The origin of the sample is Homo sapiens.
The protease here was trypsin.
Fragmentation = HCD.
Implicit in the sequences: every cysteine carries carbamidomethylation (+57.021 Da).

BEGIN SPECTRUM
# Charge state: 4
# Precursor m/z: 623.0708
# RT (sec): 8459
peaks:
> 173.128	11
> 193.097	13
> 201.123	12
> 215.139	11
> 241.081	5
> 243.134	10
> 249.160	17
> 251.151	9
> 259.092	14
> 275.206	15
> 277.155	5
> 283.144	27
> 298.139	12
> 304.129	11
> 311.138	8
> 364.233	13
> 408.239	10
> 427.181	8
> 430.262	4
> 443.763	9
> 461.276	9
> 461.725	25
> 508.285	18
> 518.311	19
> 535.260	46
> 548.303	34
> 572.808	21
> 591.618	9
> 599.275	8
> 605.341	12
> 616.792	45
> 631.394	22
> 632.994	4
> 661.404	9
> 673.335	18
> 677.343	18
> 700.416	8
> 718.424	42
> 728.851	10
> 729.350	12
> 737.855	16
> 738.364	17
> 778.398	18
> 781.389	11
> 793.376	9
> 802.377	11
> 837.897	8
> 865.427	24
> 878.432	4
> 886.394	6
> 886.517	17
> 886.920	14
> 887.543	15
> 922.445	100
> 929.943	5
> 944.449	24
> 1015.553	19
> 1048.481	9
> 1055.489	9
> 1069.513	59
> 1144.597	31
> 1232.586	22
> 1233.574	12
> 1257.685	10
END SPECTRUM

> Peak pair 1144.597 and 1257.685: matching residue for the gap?
The gap is 113.088, which matches leucine or isoleucine (L/I), residue mass 113.084.

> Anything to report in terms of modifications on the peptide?
None.

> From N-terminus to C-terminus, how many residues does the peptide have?
23 amino acid residues.

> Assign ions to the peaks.
275.206	y2
461.276	y4
548.303	y5
677.343	y6
778.398	y7
865.427	y8
922.445	y9
461.725	y9(2+)
1069.513	y10
535.260	y10(2+)
1232.586	y11
616.792	y11(2+)
673.335	y12(2+)
737.855	y13(2+)
802.377	y14(2+)
837.897	y15(2+)
929.943	y17(2+)
518.311	b5
631.394	b6
718.424	b7
408.239	b8(2+)
886.517	b9
443.763	b9(2+)
1015.553	b10
508.285	b10(2+)
1144.597	b11
572.808	b11(2+)
1257.685	b12
728.851	y13-H2O(2+)
729.350	y13-NH3(2+)
793.376	y14-H2O(2+)
700.416	b7-H2O
173.128	internal IS-CO
201.123	internal IS
215.139	internal EL-CO
241.081	internal EE-H2O
243.134	internal EL
249.160	internal LY-CO
251.151	internal LH
259.092	internal EE
277.155	internal LY
283.144	internal YF-CO
298.139	internal PAE
311.138	internal YF
364.233	internal LLH
427.181	internal PAEE
661.404	internal PLLHIS

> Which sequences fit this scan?
GPLLHISPAEELYFGSTESGEKK
Match probability: 99%
Also possible: none in contention